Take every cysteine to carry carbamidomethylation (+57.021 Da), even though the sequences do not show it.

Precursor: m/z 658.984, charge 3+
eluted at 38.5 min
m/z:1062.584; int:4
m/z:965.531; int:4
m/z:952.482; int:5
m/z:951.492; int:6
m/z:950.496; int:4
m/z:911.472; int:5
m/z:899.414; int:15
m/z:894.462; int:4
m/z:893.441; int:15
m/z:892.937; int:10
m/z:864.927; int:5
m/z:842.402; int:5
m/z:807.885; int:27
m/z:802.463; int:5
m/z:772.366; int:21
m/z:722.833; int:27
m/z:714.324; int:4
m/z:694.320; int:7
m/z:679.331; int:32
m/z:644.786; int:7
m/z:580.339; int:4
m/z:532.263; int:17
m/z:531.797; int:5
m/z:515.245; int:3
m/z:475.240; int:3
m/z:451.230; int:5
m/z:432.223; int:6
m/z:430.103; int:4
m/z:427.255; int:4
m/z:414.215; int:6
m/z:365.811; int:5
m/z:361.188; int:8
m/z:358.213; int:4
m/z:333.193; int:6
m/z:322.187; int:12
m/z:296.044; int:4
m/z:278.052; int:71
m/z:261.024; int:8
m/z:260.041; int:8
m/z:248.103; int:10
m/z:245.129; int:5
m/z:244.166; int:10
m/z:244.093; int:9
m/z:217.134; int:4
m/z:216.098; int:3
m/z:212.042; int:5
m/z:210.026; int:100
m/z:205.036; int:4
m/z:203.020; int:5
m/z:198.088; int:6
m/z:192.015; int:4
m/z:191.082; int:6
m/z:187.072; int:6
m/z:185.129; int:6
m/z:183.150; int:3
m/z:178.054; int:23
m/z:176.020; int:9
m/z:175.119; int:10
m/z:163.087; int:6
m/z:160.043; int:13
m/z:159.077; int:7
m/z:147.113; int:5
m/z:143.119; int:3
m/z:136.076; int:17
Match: [+43.0058]-FGLAVGVHNEEGRDEFR (85%) / none of these (15%)
Matched intensity: 28%
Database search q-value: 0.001
Neutral mass: 1973.930 Da
Stretches of unproven order: H8-D14
Fragment ions: 163.087 is a1+, 175.119 is y1+, 191.082 is b1+, 248.103 is b2+, 322.187 is y2+, 333.193 is a3+, 361.188 is b3+, 414.215 is b4-H2O+, 432.223 is b4+, 451.230 is y3+, 644.786 is y10++, 694.320 is y11++, 714.324 is y12-NH3++, 722.833 is y12++, 772.366 is y13++, 807.885 is y14++, 892.937 is y16++, 893.441 is y16++ isotope

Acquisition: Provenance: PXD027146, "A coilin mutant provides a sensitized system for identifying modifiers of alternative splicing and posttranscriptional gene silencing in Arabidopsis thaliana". Sample from Arabidopsis thaliana. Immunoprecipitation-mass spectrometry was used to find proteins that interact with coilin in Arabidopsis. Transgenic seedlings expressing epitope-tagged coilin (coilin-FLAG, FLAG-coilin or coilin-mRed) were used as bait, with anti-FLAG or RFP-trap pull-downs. Experimental condition: strain: Col-0; material: seedlings; time: 2 weeks old. Digestion was done with trypsin. Note that the data were acquired on Q Exactive with HCD fragmentation.